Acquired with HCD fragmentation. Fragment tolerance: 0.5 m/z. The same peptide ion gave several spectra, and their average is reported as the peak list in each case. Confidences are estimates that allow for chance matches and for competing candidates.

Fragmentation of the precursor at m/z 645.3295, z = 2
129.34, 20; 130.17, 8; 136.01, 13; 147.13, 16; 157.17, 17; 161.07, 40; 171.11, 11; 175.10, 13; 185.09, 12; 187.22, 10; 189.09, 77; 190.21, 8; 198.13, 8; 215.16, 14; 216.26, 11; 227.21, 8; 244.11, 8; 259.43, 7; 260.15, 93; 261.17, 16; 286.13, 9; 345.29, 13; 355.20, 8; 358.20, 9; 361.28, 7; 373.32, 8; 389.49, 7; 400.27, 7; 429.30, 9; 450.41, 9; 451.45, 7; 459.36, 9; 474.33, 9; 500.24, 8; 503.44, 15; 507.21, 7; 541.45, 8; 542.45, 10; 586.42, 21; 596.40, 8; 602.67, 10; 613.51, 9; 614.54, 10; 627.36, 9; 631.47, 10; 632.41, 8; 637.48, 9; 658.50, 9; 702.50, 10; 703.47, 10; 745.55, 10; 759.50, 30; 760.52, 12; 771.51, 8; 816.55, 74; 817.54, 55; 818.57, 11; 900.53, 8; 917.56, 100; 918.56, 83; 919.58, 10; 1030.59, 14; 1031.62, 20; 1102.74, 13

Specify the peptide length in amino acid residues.
It has 13 residues.

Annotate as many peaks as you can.
147.13 → y1+
389.49 → y3+
503.44 → y4+
631.47 → y5+
702.50 → y6+
759.50 → y7+
816.55 → y8+
917.56 → y9+
459.36 → y9++
1030.59 → y10+
189.09 → b2+
260.15 → b3+
373.32 → b4+
474.33 → b5+
900.53 → y9-NH3+
171.11 → b2-H2O+
355.20 → b4-H2O+
161.07 → a2+
345.29 → a4+
760.52 → y7+ 13C

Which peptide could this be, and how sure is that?
* GMALTGGAQNELK: 0.99

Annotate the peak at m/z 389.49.
m/z 389.49 represents y3+, namely the last 3 residues (ELK), charge 1+.

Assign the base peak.
m/z 917.56 is identified as y9+, representing the last 9 residues (TGGAQNELK), charge 1+.